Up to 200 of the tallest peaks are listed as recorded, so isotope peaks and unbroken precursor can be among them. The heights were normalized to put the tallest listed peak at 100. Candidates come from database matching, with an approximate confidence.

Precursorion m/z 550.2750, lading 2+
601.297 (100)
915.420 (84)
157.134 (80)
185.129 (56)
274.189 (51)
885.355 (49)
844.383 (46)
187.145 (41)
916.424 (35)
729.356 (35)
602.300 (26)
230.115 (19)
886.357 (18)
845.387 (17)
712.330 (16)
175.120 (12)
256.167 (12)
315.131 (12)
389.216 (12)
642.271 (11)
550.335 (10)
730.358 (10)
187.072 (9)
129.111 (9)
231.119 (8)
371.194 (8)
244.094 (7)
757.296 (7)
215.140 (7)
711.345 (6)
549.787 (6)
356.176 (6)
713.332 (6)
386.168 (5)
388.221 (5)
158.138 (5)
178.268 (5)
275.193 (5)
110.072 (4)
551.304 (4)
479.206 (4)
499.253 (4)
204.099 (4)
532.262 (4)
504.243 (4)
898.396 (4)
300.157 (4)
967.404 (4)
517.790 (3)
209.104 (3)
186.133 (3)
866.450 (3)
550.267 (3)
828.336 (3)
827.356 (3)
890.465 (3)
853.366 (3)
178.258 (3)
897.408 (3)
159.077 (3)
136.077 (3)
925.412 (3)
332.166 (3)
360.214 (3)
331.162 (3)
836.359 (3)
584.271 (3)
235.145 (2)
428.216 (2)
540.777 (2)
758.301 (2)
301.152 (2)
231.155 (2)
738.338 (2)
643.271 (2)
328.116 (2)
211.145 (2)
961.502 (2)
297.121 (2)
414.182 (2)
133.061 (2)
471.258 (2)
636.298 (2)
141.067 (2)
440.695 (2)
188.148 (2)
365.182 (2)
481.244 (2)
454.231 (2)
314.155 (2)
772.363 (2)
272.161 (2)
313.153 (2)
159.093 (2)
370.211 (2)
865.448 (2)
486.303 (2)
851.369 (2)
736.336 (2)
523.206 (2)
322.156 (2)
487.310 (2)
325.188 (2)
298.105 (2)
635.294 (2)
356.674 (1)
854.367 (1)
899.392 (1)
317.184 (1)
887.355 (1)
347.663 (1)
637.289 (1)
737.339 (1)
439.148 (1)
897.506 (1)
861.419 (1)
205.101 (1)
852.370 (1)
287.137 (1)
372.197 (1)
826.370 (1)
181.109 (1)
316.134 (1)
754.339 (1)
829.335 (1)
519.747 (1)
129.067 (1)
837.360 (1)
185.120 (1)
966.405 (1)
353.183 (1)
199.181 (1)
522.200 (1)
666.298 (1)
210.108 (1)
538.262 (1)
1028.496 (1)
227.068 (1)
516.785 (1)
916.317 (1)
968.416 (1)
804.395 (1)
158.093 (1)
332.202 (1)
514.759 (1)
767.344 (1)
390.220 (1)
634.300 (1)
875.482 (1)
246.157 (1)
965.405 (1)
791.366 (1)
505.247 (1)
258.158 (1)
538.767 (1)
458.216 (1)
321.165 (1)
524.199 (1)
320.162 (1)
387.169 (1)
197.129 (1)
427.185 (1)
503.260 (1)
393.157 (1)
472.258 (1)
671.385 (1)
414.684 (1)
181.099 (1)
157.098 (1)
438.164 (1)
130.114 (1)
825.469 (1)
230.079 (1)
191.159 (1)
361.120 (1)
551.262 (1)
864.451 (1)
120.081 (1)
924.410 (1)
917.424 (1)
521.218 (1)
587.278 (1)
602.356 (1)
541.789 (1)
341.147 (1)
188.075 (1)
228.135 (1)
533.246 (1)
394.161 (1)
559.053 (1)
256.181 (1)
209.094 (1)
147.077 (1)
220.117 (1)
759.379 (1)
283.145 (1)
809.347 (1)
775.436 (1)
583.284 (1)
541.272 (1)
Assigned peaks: y_1 +R = 175.120, y_2 +V = 274.189, y_3 +D = 389.216, y_4 +D = 504.243, y_5 +P = 601.297, y_5^2 = 301.152, y_6 +Q = 729.356, y_6^2 = 365.182, y_7 +D = 844.383, y_8 +A = 915.420, y_8^2 = 458.216, y_9 +L = 1028.496, y_9^2 = 514.759, b_2 +AL = 185.129, b_3 +A = 256.167, b_4 +D = 371.194, b_5 +Q = 499.253, y_1-17 = 158.093, y_5-18 = 583.284, y_5-17 = 584.271, y_6-18 = 711.345, y_6-17 = 712.330, y_6-18^2 = 356.176, y_7-17 = 827.356, y_7-17^2 = 414.182, y_8-18 = 897.408, y_8-17 = 898.396, b_4-18 = 353.183, b_5-18 = 481.244, a_2 = 157.134, a_5 = 471.258, parent-18^2 = 541.272, int AD-28 = 159.077, int AD = 187.072, int DQ = 244.094, int LAD = 300.157, int ADQ = 315.131, int PDD = 328.116, int DQP = 341.147, int PDDV = 427.185, int LADQ = 428.216, a_2+i = 158.138, b_2+i = 186.133, int AD+i = 188.075, y_2+i = 275.193, int ADQ+i = 316.134, y_6-18^2+i = 356.674, b_4+i = 372.197, y_3+i = 390.220, y_7-17^2+i = 414.684, a_5+i = 472.258, y_4+i = 505.247, y_5+i = 602.300, y_6-17+i = 713.332, y_6+i = 730.358, y_7+i = 845.387, y_8-17+i = 899.392, y_8+i = 916.424, y_8+2i = 917.424
Top candidate: ALADQPDDVR (high)
PTMs: none; Elemental formula: C45H74N14O18; Monoisotopic mass: 1098.5306 Da; Explained intensity: 65%; Cleavages seen: 9 of 9; Source protein: Probable methyltransferase protein (RHE_PC00054, Q2K197); Observed mass: 1098.535 Da

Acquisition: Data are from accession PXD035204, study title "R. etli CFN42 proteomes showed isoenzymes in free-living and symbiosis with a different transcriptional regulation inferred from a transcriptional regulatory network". Sample source (organism): Rhizobium etli CFN 42. Sample conditions: strain: CFN42; material: bacteroids from root nodules; setting: symbiosis with Phaseolus vulgaris; time: 18 days post-inoculation. Protease: trypsin. Instrument: LTQ; fragmentation: HCD.